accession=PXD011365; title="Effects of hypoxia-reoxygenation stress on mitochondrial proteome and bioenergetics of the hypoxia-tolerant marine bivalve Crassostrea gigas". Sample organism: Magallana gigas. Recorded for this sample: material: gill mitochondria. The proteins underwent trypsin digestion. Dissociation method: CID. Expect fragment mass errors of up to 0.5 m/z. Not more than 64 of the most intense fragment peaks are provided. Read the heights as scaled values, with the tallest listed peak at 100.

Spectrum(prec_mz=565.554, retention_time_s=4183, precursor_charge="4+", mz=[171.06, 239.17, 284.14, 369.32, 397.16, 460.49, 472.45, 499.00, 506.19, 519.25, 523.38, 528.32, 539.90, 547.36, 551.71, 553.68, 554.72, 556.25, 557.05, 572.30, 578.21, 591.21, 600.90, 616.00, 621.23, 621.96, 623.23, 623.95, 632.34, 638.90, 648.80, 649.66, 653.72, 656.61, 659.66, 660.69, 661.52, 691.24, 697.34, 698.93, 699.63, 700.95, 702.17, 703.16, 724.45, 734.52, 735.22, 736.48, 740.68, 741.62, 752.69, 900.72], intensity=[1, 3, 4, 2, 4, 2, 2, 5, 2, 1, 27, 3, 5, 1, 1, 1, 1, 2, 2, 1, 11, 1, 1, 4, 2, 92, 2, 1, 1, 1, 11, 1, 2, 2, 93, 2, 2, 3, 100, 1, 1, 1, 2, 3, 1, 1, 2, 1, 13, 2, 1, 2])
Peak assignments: 499.00 -> y9 2+ | 472.45 -> y12 3+ +FRD | 539.90 -> y14 3+ +TT | 578.21 -> y15 3+ +D | 621.96 -> y16 3+ +M | 659.66 -> y17 3+ +L | 697.34 -> y18 3+ +L | 284.14 -> b3 +GLL | 397.16 -> b4 +L | 528.32 -> b5 +M | 900.72 -> b16 2+ | 623.23 -> b11-H2O 2+
Rank 1: GLLLMDTTFRDAHQSLLATR 0.99
Mods: none
Bonds covered: 8 of 19
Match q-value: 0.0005
Precursor neutral mass: 2258.187 Da
Residues the ladder does not order: G1-L2, F9-D11, A12-L16, L17-R20